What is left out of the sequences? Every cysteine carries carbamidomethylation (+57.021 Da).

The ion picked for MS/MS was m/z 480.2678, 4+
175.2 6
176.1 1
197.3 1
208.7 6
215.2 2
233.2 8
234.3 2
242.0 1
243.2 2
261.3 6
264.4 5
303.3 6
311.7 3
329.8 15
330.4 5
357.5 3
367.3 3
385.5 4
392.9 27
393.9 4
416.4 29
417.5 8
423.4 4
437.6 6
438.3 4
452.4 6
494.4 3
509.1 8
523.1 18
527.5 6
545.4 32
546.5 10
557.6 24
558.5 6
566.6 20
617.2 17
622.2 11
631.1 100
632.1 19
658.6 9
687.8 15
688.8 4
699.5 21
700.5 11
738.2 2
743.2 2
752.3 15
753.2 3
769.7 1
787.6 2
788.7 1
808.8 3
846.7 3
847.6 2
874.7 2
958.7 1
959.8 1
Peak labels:
303.3,y2 +RK
416.4,y3 +I
208.7,y3^2+
658.6,y5 +EL
329.8,y5^2+
523.1,b9^2+
631.1,b11^2+ +DT
752.3,b13^2+ +EL
808.8,b14^2+ +I
622.2,b11-18^2+
527.5,a5
417.5,y3 isotope
Assignment: AELIKTHHNDTELIRK
ID confidence: very likely, 85%
Could also be: none
Mods: none; Error: -0.6 ppm; Backbone bonds with an ion: 4 of 15; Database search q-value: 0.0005; Protein match: GMP synthase [glutamine-hydrolyzing] (GMPS, P49915); Residues: 385-400; Species: Homo sapiens

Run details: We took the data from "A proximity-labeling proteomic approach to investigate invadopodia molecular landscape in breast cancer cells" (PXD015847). The sample under study is from Homo sapiens. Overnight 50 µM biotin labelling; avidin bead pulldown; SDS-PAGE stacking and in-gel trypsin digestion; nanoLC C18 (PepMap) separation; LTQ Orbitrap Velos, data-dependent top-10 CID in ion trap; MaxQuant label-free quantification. The sample: strain: MDA-MB-231; material: cells; extract: avidin pulldown of biotinylated proteins. Digestion: trypsin. MS instrument: LTQ Orbitrap Velos. Expect fragment mass errors of up to 0.5 m/z.